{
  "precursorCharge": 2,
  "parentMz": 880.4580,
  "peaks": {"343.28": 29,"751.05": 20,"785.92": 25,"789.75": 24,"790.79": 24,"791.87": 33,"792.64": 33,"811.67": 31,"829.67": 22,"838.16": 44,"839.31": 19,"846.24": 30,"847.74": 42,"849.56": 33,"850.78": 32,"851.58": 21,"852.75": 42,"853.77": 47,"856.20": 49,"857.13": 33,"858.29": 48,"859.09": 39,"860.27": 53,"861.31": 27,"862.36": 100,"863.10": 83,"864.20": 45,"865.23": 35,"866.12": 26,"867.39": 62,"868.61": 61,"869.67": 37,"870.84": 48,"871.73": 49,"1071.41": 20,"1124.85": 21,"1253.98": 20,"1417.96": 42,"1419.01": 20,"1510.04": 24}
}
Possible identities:
1. HLQQEGFEATYLPVK [90%]
Elemental formula: C81H122N20O24
Calculated mass: 1758.8941 Da
Explained intensity: 8%
Bonds covered: 3 of 14
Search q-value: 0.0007
From protein: cysteine desulfurase (SELMODRAFT_105841, D8S0K7)
Measured neutral mass: 1758.901 Da
What each peak is:
343.28  y(3)
871.73  p-H2O++
1124.85  y(10)
1510.04  y(13)

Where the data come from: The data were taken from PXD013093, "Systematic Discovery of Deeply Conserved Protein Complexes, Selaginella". The sample under study is from Selaginella moellendorffii. Experimental condition: run type: fraction series; material: green tissue; extract: native protein extract, size exclusion chromatography; fraction: SEC fraction 20. The digestion used trypsin. The data come from Orbitrap Fusion Lumos. Fragment tolerance: 0.5 m/z.